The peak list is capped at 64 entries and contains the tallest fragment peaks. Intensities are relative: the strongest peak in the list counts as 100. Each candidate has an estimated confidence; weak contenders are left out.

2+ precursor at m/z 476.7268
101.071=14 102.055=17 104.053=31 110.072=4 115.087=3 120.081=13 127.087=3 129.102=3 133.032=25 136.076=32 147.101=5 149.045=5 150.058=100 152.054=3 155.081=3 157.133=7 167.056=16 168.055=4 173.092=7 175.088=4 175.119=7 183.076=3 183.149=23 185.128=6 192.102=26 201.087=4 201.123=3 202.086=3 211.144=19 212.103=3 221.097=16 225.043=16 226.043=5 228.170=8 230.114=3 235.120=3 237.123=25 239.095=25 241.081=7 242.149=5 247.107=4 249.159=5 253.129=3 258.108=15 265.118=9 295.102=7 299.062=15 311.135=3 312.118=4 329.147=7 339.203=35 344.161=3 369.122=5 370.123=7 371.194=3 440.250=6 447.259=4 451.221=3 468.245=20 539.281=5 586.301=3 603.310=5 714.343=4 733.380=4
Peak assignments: 150.058 y1 +M; 221.097 y2 +A; 265.118 b2 +YT; 603.310 b5 +PLQ; 247.107 b2-H2O; 344.161 b3-H2O; 714.343 b6-H2O; 237.123 a2; 311.135 internal QEA-H2O; 329.147 internal QEA; 339.203 internal PLQ; 371.194 internal LQE; 440.250 internal TPLQ; 468.245 internal PLQE; 539.281 internal PLQEA; 101.071 Q immonium; 102.055 E immonium; 104.053 M immonium; 136.076 Y immonium
Hits:
1) YTPLQEAM (95%)
PTMs: none | Error: +2.0 ppm | Matched intensity: 49% | Cleavages seen: 4 of 7 | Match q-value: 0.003 | Protein: Flagellar associated protein (CHLRE_14g614850v5, A0A2K3CXH6) | Protein's organism: Chlamydomonas reinhardtii | Termini: one end was not made by the enzyme

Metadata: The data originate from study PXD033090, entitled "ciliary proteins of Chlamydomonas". Taxon: Chlamydomonas reinhardtii. The study asks how different transition zone proteins control the protein composition of cilia in Chlamydomonas reinhardtii. Cilia were isolated from wild type and three transition zone mutants (tctn1, cep290, nphp4) and profiled by label-free proteomics. Sample conditions: strain: 21gr (CC-1690, mt+); genotype: wild type; material: cilia. The proteins had been digested by trypsin. Fragmentation was carried out by HCD, with Q Exactive HF as the instrument.